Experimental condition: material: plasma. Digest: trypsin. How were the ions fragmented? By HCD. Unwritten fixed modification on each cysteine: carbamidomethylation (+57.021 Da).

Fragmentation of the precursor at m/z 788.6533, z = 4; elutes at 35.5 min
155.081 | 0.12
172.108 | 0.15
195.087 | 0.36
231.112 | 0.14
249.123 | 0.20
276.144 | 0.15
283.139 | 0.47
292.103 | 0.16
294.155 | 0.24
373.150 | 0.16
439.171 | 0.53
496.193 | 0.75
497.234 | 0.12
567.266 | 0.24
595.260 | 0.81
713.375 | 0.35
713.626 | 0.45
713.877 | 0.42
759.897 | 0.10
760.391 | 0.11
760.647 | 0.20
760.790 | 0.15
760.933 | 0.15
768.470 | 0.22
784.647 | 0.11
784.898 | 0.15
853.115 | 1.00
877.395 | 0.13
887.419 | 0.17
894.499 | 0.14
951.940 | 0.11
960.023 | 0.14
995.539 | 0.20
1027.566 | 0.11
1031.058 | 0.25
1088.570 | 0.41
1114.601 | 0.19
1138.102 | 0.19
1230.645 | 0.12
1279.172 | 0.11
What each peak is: 768.470 -> y7, 1027.566 -> y10 +GMA, 1114.601 -> y11 +S, 894.499 -> y17++, 960.023 -> y18++ +M, 995.539 -> y19++ +A, 1031.058 -> y20++ +A, 1088.570 -> y21++ +D, 1138.102 -> y22++ +V, 1230.645 -> y24++ +GQ, 1279.172 -> y25++ +P, 853.115 -> y25+++, 713.375 -> y28++++ +HGV, 759.897 -> y29++++ +W, 439.171 -> b3 +DWH, 496.193 -> b4 +G, 595.260 -> b5 +V, 877.395 -> b8 +PGQ, 567.266 -> a5, 155.081 -> int. PG, 195.087 -> int. HG, 283.139 -> int. PGQ, 294.155 -> int. HGV, 497.234 -> int. PGQVD, 713.626 -> y28++++ isotope, 713.877 -> y28++++ 2nd isotope
Hits: {"DWHGVPGQVDAAMAGRIYISGMAPRPSLAK": 0.90}
Formula: C139H219N41O39S2 | Bonds covered: 15 of 29 | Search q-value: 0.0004 | Residues the ladder does not order: G7-Q8, A14-I19, G21-A23, P24-K30